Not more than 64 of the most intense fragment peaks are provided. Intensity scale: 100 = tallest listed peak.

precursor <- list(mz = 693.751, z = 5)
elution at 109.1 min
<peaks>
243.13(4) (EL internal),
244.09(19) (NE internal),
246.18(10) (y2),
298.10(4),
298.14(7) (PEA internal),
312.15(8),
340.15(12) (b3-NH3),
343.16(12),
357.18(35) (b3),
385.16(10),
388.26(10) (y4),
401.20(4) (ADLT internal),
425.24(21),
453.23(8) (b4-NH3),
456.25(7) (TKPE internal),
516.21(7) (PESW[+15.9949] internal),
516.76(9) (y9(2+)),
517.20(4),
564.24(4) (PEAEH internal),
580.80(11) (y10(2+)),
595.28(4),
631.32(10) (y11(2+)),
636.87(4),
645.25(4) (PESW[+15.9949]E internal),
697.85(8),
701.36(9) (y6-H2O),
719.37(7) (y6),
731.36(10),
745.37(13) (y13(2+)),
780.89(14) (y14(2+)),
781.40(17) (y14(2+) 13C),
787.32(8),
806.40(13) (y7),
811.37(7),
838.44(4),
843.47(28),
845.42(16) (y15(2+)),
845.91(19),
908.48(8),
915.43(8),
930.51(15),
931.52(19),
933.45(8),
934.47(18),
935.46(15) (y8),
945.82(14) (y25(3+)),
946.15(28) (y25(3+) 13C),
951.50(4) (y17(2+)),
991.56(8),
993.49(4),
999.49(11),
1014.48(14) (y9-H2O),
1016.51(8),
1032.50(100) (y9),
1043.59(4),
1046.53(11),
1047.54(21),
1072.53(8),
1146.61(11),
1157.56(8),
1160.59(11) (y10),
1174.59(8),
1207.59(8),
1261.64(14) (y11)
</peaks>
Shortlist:
#1 LNELC[+57.0215]PEAEHKLEIVEADLTKPESW[+15.9949]EAAVK (0.40)

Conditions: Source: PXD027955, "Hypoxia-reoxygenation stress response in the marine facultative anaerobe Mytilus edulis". Species sampled: Mytilus edulis. Digestive gland mitochondria; Pro-Q Diamond phosphoprotein enrichment; short SDS-PAGE, in-gel reduction, alkylation, trypsin digestion, StageTip cleanup; nano-LC reversed phase ESI-MS/MS on Q Exactive Plus, label-free. Digestion: trypsin.